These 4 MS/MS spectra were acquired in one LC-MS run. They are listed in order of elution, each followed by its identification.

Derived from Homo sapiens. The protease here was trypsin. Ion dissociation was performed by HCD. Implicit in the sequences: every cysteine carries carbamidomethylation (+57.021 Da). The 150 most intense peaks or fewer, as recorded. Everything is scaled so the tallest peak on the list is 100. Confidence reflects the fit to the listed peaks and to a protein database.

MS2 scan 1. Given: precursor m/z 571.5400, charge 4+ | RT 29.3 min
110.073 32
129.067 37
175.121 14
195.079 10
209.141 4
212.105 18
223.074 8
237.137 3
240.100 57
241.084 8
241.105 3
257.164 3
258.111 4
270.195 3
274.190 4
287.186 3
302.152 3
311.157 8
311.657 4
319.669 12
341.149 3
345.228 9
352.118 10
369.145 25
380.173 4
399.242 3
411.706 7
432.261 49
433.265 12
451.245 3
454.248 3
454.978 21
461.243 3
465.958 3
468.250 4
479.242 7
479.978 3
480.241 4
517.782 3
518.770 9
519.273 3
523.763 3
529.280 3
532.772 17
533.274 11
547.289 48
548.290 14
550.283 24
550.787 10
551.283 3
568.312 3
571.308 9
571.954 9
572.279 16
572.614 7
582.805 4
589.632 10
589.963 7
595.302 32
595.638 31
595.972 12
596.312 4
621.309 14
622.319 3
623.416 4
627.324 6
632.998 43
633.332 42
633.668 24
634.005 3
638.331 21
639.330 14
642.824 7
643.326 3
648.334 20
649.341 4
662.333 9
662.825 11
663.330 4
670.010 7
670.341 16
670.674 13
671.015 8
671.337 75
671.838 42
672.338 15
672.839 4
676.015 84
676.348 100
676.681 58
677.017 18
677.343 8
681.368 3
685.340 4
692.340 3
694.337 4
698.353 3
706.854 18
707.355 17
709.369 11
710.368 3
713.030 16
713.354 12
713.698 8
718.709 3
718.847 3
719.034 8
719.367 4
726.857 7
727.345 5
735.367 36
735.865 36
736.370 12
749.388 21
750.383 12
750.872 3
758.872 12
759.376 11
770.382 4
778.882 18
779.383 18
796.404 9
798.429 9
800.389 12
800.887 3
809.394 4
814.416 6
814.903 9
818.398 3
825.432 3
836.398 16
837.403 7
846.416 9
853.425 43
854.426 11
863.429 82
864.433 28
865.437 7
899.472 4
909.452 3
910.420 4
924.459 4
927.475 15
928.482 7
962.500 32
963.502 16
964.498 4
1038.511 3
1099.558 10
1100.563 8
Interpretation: (+42.01)-IDTKRASGAGGQHVNTTDSAVR
Certainty: 99%
Formula: C92H155N33O35 | Calculated monoisotopic mass: 2282.1363 Da | Error: -2.4 ppm | Backbone bonds with an ion: 17 of 21 | Measured neutral mass: 2282.131 Da
Labelled peaks: imm H = 110.073 | int. GA = 129.067 | y1 = 175.121 | int. HV-CO = 209.141 | int. HV = 237.137 | y2-NH3 = 257.164 | y2 = 274.190 | y3 = 345.228 | int. GGQH = 380.173 | y4 = 432.261 | y4 isotope = 433.265 | int. QHVN = 479.242 | int. QHVN isotope = 480.241 | y5-H2O = 529.280 | y21^4 = 532.772 | y5 = 547.289 | y5 isotope = 548.290 | y10^2 = 550.283 | y10^2 isotope = 550.787 | y18^3 = 595.302 | y18^3 isotope = 595.638 | y18^3 2nd isotope = 595.972 | y18^3 3rd isotope = 596.312 | y12^2 = 642.824 | y12^2 isotope = 643.326 | y6 = 648.334 | y6 isotope = 649.341 | y13-H2O^2 = 662.333 | y13-NH3^2 = 662.825 | y13-NH3^2 isotope = 663.330 | y13^2 = 671.337 | y13^2 isotope = 671.838 | y13^2 2nd isotope = 672.338 | y13^2 3rd isotope = 672.839 | y14^2 = 706.854 | y14^2 isotope = 707.355 | y15-NH3^2 = 726.857 | y15^2 = 735.367 | y15^2 isotope = 735.865 | y15^2 2nd isotope = 736.370 | y7 = 749.388 | y16^2 = 778.882 | y16^2 isotope = 779.383 | y8 = 863.429 | y8 isotope = 864.433 | y8 2nd isotope = 865.437 | y9 = 962.500 | y9 isotope = 963.502 | y9 2nd isotope = 964.498 | y10 = 1099.558 | y10 isotope = 1100.563

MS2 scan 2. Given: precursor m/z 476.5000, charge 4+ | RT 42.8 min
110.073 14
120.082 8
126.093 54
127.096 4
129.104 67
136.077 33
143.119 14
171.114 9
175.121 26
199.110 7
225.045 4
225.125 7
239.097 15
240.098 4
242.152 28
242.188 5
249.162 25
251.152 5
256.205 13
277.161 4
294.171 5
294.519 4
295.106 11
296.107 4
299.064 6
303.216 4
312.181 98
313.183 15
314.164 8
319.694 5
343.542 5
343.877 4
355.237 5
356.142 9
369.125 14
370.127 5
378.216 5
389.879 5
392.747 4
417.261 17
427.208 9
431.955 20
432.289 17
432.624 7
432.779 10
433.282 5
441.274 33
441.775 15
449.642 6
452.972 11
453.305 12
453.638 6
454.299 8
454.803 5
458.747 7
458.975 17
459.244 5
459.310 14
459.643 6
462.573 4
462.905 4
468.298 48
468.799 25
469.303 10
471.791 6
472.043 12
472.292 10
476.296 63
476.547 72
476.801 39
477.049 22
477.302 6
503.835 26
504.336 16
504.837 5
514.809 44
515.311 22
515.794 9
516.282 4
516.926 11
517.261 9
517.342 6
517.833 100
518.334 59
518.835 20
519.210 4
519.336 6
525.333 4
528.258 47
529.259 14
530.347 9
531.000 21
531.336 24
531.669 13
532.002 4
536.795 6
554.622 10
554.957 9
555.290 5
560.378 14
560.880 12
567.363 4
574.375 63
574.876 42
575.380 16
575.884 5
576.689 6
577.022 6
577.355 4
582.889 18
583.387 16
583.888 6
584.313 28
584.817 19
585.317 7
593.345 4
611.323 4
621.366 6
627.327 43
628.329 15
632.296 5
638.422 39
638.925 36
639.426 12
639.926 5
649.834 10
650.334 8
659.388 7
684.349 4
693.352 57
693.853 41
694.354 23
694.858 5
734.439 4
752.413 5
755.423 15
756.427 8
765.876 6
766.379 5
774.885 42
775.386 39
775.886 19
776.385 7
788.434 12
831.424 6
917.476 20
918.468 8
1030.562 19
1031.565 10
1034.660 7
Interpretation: (+42.01)-AKLYSMHLEEEINKR
Certainty: 98%
Formula: C83H135N23O26S | Calculated monoisotopic mass: 1901.9669 Da | Error: +2.1 ppm | Backbone bonds with an ion: 13 of 14 | Measured neutral mass: 1901.971 Da
Labelled peaks: imm H = 110.073 | imm Y = 136.077 | y1 = 175.121 | b2-NH3 = 225.125 | b2 = 242.152 | y2 = 303.216 | b3 = 355.237 | int. SMH = 356.142 | y9^3 = 389.879 | y3 = 417.261 | y11^3 = 462.573 | y11^3 isotope = 462.905 | y12^3 = 516.926 | y12^3 isotope = 517.261 | int. YSMH = 519.210 | y4 = 530.347 | y13^3 = 554.622 | y13^3 isotope = 554.957 | y13^3 2nd isotope = 555.290 | y9^2 = 584.313 | y9^2 isotope = 584.817 | y9^2 2nd isotope = 585.317 | y10^2 = 649.834 | y10^2 isotope = 650.334 | y5 = 659.388 | y11-H2O^2 = 684.349 | y11^2 = 693.352 | y11^2 isotope = 693.853 | y11^2 2nd isotope = 694.354 | y11^2 3rd isotope = 694.858 | y12-H2O^2 = 765.876 | y12-H2O^2 isotope = 766.379 | y12^2 = 774.885 | y12^2 isotope = 775.386 | y12^2 2nd isotope = 775.886 | y12^2 3rd isotope = 776.385 | y6 = 788.434 | y13^2 = 831.424 | y7 = 917.476 | y8 = 1030.562 | y8 isotope = 1031.565

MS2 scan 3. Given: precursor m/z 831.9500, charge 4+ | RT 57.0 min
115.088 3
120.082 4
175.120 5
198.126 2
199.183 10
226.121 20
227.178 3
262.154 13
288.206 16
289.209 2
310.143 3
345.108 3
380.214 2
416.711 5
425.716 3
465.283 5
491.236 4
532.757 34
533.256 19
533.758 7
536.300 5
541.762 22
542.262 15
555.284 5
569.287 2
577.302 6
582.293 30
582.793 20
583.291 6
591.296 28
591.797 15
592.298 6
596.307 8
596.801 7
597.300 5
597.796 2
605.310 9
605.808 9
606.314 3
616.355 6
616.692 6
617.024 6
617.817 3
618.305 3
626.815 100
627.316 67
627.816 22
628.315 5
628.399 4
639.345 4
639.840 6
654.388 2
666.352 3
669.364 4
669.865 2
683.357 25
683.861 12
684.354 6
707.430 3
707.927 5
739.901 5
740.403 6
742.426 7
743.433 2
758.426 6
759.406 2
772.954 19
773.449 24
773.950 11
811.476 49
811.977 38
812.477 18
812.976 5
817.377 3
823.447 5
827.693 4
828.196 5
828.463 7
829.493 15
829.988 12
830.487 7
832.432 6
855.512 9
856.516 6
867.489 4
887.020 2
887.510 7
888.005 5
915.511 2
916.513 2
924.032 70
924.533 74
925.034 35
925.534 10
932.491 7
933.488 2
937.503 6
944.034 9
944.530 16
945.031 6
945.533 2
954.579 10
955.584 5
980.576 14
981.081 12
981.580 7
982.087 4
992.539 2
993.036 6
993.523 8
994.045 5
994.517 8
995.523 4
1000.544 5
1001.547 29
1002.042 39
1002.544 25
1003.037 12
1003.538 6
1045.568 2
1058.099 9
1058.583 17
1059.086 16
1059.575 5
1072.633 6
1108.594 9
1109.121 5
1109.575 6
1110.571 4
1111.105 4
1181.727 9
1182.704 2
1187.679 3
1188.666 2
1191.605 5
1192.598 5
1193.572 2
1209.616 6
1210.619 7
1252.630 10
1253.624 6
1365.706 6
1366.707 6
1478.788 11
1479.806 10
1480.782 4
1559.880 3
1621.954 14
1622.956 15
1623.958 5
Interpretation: (-17.03)-QGRVHTSTMTVAILPQPTEINLVINPKDLR
Certainty: 90%
Formula: C146H246N42O44S | Calculated monoisotopic mass: 3323.8024 Da | Error: -9.5 ppm | Backbone bonds with an ion: 13 of 29 | Measured neutral mass: 3323.771 Da
Labelled peaks: y1 = 175.120 | int. PQ-CO = 198.126 | int. IL-CO = 199.183 | int. PQ = 226.121 | int. IL = 227.178 | y2 = 288.206 | y2 isotope = 289.209 | b8-H2O^2 = 416.711 | b8^2 = 425.716 | b9^2 = 491.236 | b10-H2O^2 = 532.757 | b10-H2O^2 isotope = 533.256 | b10-H2O^2 2nd isotope = 533.758 | b10^2 = 541.762 | b10^2 isotope = 542.262 | int. PTEIN = 555.284 | b11-H2O^2 = 582.293 | b11-H2O^2 isotope = 582.793 | b11-H2O^2 2nd isotope = 583.291 | b11^2 = 591.296 | b11^2 isotope = 591.797 | b11^2 2nd isotope = 592.298 | y16^3 = 616.355 | y16^3 isotope = 616.692 | y16^3 2nd isotope = 617.024 | b12-NH3^2 = 618.305 | b12^2 = 626.815 | b12^2 isotope = 627.316 | b12^2 2nd isotope = 627.816 | b12^2 3rd isotope = 628.315 | int. PQPTEI = 666.352 | b13^2 = 683.357 | b13^2 isotope = 683.861 | b14^2 = 739.901 | b14^2 isotope = 740.403 | y6 = 742.426 | y6 isotope = 743.433 | y14^2 = 811.476 | y14^2 isotope = 811.977 | y14^2 2nd isotope = 812.477 | y14^2 3rd isotope = 812.976 | y7 = 855.512 | y7 isotope = 856.516 | y16-NH3^2 = 915.511 | y16^2 = 924.032 | y16^2 isotope = 924.533 | y16^2 2nd isotope = 925.034 | y16^2 3rd isotope = 925.534 | y8 = 954.579 | y8 isotope = 955.584 | y17^2 = 980.576 | y17^2 isotope = 981.081 | y17^2 2nd isotope = 981.580 | y17^2 3rd isotope = 982.087 | y19^2 = 1072.633 | b12 = 1252.630 | b12 isotope = 1253.624 | b13 = 1365.706 | b13 isotope = 1366.707 | b14 = 1478.788 | y14 = 1621.954 | y14 isotope = 1622.956 | y14 2nd isotope = 1623.958

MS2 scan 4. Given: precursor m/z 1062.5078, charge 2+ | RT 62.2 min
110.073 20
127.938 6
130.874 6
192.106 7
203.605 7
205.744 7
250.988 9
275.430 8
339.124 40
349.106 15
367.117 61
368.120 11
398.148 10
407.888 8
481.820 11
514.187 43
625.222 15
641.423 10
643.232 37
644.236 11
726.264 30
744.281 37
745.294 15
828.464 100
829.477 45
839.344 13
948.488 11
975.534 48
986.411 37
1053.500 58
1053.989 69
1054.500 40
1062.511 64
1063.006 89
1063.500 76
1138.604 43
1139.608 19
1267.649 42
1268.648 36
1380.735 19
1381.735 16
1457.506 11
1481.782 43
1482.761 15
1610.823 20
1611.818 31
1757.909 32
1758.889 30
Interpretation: (+43.01)-WHFETLEYFPSELGGLR
Certainty: 90%
Formula: C100H138N24O28 | Calculated monoisotopic mass: 2123.0112 Da | Error: -4.8 ppm | Backbone bonds with an ion: 8 of 16 | Measured neutral mass: 2123.001 Da
Labelled peaks: imm H = 110.073 | y8 = 828.464 | y9 = 975.534 | y10 = 1138.604 | y10 isotope = 1139.608 | y11 = 1267.649 | y11 isotope = 1268.648 | y12 = 1380.735 | y12 isotope = 1381.735 | y13 = 1481.782 | y14 = 1610.823 | y14 isotope = 1611.818 | y15 = 1757.909